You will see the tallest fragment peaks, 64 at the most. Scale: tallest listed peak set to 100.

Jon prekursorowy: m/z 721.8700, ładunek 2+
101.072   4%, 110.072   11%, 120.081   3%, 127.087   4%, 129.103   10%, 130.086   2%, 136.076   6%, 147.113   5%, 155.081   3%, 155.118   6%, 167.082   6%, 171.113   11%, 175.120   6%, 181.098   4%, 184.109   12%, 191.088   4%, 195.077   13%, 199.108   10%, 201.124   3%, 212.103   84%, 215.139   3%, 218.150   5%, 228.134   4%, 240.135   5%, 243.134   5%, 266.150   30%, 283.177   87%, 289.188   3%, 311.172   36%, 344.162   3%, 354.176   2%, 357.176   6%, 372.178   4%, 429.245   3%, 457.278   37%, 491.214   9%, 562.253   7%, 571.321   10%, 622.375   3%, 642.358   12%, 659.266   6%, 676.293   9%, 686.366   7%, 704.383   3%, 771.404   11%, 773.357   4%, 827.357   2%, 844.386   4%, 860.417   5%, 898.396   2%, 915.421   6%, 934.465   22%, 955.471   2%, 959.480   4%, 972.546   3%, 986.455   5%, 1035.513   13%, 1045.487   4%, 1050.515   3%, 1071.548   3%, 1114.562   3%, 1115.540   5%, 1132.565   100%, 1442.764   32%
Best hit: (+26.02)-QGVPTYEANPAAAK, probability 90%
Modifications: an acetaldehyde adduct on the N-terminus | Calculated mass: 1441.7201 Da | Mass error: +3.7 ppm | Backbone bonds with an ion: 12 of 13 | Protein: Transketolase (tkt, A0ABY3Z9W4) | Organism: Streptomyces rimosus | Order not shown by the fragments: P10-A11
Matched peaks:
101.072   4% imm. Q, 110.072   11% none, 120.081   3% none, 127.087   4% a(1), 129.103   10% y(1)-H2O, 130.086   2% y(1)-NH3, 136.076   6% imm. Y, 147.113   5% y(1), 155.081   3% b(1), 155.118   6% none, 167.082   6% none, 171.113   11% int. PT-CO, 175.120   6% none, 181.098   4% int. PT-H2O, 184.109   12% a(2), 191.088   4% none, 195.077   13% b(2)-NH3, 199.108   10% int. PT, 201.124   3% y(2)-NH3, 212.103   84% b(2), 215.139   3% none, 218.150   5% y(2), 228.134   4% none, 240.135   5% int. PAA, 243.134   5% none, 266.150   30% none, 283.177   87% a(3), 289.188   3% y(3), 311.172   36% b(3), 344.162   3% none, 354.176   2% int. ANPA, 357.176   6% none, 372.178   4% none, 429.245   3% none, 457.278   37% y(5), 491.214   9% int. PTYE, 562.253   7% int. PTYEA, 571.321   10% y(6), 622.375   3% none, 642.358   12% y(7), 659.266   6% none, 676.293   9% int. PTYEAN, 686.366   7% none, 704.383   3% none, 771.404   11% y(8), 773.357   4% none, 827.357   2% none, 844.386   4% none, 860.417   5% none, 898.396   2% none, 915.421   6% none, 934.465   22% y(9), 955.471   2% none, 959.480   4% none, 972.546   3% none, 986.455   5% b(9), 1035.513   13% y(10), 1045.487   4% none, 1050.515   3% none, 1071.548   3% none, 1114.562   3% y(11)-H2O, 1115.540   5% y(11)-NH3, 1132.565   100% y(11), 1442.764   32% none

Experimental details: Origin (species): Streptomyces rimosus subsp. rimosus. Sample details: material: cells. The proteins were cleaved with trypsin. Acquisition instrument: Q Exactive HF. Note that fragments of known charge are reported as if singly charged.